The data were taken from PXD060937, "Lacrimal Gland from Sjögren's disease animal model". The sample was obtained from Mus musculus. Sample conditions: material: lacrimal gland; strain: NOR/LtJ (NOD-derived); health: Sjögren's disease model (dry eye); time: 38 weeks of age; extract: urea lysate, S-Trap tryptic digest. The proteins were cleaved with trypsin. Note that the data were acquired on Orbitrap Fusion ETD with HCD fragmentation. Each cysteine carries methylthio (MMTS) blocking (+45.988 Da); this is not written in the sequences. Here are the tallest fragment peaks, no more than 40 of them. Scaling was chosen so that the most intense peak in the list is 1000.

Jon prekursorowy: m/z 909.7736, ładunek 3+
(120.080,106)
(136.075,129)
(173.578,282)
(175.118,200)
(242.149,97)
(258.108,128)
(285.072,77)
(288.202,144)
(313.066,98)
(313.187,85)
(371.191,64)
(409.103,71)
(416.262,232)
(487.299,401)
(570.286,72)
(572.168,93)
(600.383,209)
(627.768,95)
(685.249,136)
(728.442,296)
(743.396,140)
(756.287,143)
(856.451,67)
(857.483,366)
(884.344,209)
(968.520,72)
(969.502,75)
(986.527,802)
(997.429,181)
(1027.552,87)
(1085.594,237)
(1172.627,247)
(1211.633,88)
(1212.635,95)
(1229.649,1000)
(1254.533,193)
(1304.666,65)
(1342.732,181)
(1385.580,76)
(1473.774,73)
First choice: YCMQLAQIQEMIGSVEEQLAQLR [high, 99%]
Mods: only the fixed ones
Elemental formula: C115H191N31O37S4
Calculated mass: 2726.2900 Da
Mass error: +3.3 ppm
Bonds covered: 19 of 22
Order not shown by the fragments: Y1-C2, M3-Q4, Q9-E10
Identified fragments: 136.08 -> imm(Y); 175.12 -> y_1; 242.15 -> int QL; 258.11 -> int QE; 285.07 -> a_2; 288.20 -> y_2; 313.07 -> b_2; 313.19 -> int QLA; 371.19 -> int IQE; 409.10 -> int CMQ; 416.26 -> y_3; 487.30 -> y_4; 572.17 -> b_4; 600.38 -> y_5; 685.25 -> b_5; 728.44 -> y_6; 756.29 -> b_6; 857.48 -> y_7; 884.34 -> b_7; 968.52 -> y_8-18; 969.50 -> y_8-17; 986.53 -> y_8; 997.43 -> b_8; 1085.59 -> y_9; 1172.63 -> y_10; 1211.63 -> y_11-18; 1212.64 -> y_11-18 isotope; 1229.65 -> y_11; 1254.53 -> b_10; 1342.73 -> y_12; 1385.58 -> b_11; 1473.77 -> y_13